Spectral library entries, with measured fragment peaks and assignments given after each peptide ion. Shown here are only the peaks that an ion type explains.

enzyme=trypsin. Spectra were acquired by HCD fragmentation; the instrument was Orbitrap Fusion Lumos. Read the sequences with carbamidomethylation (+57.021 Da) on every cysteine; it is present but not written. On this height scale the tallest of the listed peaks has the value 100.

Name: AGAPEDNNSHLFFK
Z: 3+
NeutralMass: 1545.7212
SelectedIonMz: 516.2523
| m/z | RelativeIntensity | label |
| :--- | :--- | :--- |
| 120.082 | 25 | imm F |
| 129.067 | 59 | b2 |
| 129.103 | 49 | y1-H2O |
| 130.087 | 21 | y1-NH3 |
| 147.114 | 56 | y1 |
| 200.105 | 17 | b3 |
| 294.184 | 37 | y2 |
| 342.134 | 15 | PED internal |
| 441.253 | 31 | y3 |
| 449.887 | 100 | y11³⁺ |
| 554.342 | 24 | y4 |
| 561.276 | 25 | y9²⁺ |
| 616.795 | 25 | y10-H2O²⁺ |
| 625.799 | 22 | y10²⁺ |
| 674.326 | 76 | y11²⁺ |
| 778.426 | 18 | y6 |
| 1006.517 | 14 | y8 |
| 1121.542 | 30 | y9 |
| 1250.592 | 16 | y10 |
Confidence in the match: 0.99